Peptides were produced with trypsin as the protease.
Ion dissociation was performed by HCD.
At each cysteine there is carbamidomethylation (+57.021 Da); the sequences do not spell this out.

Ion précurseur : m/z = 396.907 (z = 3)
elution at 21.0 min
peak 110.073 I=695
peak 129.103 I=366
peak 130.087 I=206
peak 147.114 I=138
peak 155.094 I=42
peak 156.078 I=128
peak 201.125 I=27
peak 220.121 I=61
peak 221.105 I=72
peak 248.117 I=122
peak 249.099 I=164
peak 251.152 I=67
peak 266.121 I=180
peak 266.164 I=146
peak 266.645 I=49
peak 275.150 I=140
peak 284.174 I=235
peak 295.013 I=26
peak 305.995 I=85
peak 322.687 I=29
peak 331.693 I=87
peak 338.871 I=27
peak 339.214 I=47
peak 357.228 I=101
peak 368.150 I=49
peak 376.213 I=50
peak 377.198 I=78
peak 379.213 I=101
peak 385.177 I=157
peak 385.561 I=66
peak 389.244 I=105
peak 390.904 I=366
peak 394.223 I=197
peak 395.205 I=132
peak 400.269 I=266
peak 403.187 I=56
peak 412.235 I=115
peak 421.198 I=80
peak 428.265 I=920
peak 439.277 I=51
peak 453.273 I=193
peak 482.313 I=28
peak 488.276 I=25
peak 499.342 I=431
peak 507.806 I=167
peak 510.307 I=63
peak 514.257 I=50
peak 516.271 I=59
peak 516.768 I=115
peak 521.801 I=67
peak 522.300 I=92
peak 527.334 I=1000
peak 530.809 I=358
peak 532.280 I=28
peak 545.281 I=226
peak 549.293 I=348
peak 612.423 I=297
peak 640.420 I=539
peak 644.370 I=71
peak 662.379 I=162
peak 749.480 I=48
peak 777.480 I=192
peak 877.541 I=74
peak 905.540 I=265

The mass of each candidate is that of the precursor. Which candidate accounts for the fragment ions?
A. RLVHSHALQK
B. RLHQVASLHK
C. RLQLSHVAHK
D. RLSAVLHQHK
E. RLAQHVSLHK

Answer: D (RLSAVLHQHK). Matched b and y fragment ions: 2 for A, 5 for B, 5 for C, 16 for D and 5 for E.

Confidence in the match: 0.99
Labelled peaks:
147.114 → y1
284.174 → y2
412.235 → y3
549.293 → y4
275.150 → y4^2+
662.379 → y5
331.693 → y5^2+
357.228 → b3
428.265 → b4
527.334 → b5
640.420 → b6
777.480 → b7
389.244 → b7^2+
905.540 → b8
453.273 → b8^2+
521.801 → b9^2+
129.103 → y1-H2O
130.087 → y1-NH3
266.164 → y2-H2O
394.223 → y3-H2O
395.205 → y3-NH3
339.214 → b3-H2O
510.307 → b5-NH3
400.269 → a4
499.342 → a5
612.423 → a6
749.480 → a7
877.541 → a8
390.904 → prec-H2O^3+
201.125 → int. LS
251.152 → int. LH
379.213 → int. LHQ
403.187 → int. HQH
516.271 → int. LHQH
110.073 → H immonium